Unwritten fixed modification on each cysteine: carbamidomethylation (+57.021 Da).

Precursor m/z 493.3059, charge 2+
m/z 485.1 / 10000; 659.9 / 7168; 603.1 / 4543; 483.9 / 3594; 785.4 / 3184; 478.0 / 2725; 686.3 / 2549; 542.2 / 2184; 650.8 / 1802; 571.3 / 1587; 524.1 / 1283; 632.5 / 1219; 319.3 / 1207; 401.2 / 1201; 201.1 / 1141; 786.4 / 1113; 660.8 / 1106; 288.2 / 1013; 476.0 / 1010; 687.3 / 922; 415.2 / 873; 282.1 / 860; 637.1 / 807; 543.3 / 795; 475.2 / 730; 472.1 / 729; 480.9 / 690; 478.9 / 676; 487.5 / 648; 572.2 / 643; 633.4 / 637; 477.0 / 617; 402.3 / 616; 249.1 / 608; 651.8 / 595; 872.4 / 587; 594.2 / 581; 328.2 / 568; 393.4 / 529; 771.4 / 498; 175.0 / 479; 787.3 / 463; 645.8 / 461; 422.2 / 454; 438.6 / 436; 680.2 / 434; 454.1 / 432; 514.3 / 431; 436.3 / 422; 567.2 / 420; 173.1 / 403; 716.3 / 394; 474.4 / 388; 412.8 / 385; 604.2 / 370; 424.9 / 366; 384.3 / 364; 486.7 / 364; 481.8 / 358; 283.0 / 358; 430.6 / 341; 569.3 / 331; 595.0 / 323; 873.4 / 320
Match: LSVDGLLLR
Confidence: 99%
Other candidates: n/a
Mods: none; Elemental formula: C44H80N12O13; Calculated mass: 984.5968 Da; Backbone bonds with an ion: 8 of 8; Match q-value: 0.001; Measured neutral mass: 984.597 Da; Order taken from the database: none
Peak assignments: 485.1 = precursor-NH3++, 483.9 = precursor-H2O++, 785.4 = y7, 686.3 = y6, 571.3 = y5, 401.2 = y3, 201.1 = b2, 786.4 = y7 M+1, 288.2 = y2, 687.3 = y6 M+1, 415.2 = b4, 282.1 = b3-H2O, 472.1 = b5, 572.2 = y5 M+1, 872.4 = y8, 175.0 = y1, 454.1 = b5-H2O, 514.3 = y4, 567.2 = b6-H2O, 173.1 = a2, 873.4 = y8 M+1

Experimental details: Protein digestion was performed with trypsin. Fragmented by CID. MS2 resolution: low (0.5 m/z tolerance).